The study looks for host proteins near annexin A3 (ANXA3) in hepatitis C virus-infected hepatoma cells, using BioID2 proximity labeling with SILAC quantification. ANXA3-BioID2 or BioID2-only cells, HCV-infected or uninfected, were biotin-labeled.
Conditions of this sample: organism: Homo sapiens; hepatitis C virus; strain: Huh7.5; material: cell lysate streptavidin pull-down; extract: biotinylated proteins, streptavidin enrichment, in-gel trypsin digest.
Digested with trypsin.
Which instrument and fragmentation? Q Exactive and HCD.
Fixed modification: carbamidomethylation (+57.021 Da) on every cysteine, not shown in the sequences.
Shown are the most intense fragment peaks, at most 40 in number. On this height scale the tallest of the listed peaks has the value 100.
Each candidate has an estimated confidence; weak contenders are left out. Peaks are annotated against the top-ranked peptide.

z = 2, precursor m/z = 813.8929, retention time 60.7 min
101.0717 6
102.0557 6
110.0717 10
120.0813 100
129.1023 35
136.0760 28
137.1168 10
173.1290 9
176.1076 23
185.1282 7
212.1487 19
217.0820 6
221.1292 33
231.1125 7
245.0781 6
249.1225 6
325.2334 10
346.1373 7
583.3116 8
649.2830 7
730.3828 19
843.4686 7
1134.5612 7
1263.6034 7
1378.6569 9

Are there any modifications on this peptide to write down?
Yes. Mods: a heavy SILAC label on K13.

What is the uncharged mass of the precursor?
Applying (m/z − 1.00728) × 2 yields 1625.771 Da.

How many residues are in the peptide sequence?
It has 13 residues.

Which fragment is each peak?
212.1487 y2 | 325.2334 y3 | 583.3116 y5 | 730.3828 y6 | 843.4686 y7 | 1378.6569 y11 | 249.1225 b2 | 137.1168 y1-H2O | 231.1125 b2-H2O | 346.1373 b3-H2O | 221.1292 a2 | 217.0820 int TD | 245.0781 int DE | 101.0717 Q immonium | 102.0557 E immonium | 120.0813 F immonium | 136.0760 Y immonium

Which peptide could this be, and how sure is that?
FTDEYQLFEELGK(+8.01) 99%

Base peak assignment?
Ion F immonium is the peak at m/z 120.0813: the immonium ion of phenylalanine.

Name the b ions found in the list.
b2.

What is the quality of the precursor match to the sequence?
With a calculated m/z of 813.8925, the error comes to +0.5 ppm.

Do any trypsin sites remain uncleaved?
None present.